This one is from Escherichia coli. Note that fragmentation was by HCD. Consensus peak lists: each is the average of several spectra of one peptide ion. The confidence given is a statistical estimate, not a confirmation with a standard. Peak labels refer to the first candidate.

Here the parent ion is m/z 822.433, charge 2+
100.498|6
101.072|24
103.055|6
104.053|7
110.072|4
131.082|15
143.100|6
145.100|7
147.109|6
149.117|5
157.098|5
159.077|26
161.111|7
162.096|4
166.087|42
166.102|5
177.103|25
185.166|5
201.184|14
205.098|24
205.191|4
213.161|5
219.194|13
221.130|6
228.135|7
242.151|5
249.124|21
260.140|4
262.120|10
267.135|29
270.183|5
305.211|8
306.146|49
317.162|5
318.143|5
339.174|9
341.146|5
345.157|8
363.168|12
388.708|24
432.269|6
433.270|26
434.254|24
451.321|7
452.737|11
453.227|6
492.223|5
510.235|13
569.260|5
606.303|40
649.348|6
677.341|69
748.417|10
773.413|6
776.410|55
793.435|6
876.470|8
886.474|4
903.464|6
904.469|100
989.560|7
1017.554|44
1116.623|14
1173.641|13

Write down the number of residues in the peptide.
Residues: 13.

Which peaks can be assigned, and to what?
- 166.087: y1 +F
- 267.135: y2 +T
- 434.254: b1 +(+304.21)-E
- 606.303: b3 +GD
- 677.341: b4 +A
- 776.410: b5 +V
- 904.469: b6 +Q
- 1017.554: b7 +L
- 1116.623: b8 +V
- 1173.641: b9 +G
- 249.124: y2-H2O
- 306.146: y3-H2O
- 510.235: y5-H2O
- 649.348: a4
- 748.417: a5
- 876.470: a6
- 989.560: a7
- 131.082: internal-GT-CO
- 157.098: internal-VG
- 159.077: internal-GT
- 177.103: internal-GF-CO
- 185.166: internal-LV-CO
- 205.098: internal-GF
- 213.161: internal-LV
- 228.135: internal-VQ
- 242.151: internal-QL
- 262.120: internal-GFG
- 270.183: internal-LVG
- 363.168: internal-GFGT
- 101.072: immonium Q
- 305.211: intact tag

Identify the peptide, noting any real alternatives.
- (+304.21)-EGDAVQLVGFGTF	near certain, 99%

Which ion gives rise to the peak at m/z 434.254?
Ion b1 is the peak at m/z 434.254: the first residue (E), charge 1+.

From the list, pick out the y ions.
y1 and y2.

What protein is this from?
DNA-binding protein HU-alpha (hupA, P0ACF0), residues 38 to 50.

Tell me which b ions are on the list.
b1, b3, b4, b5, b6, b7, b8 and b9.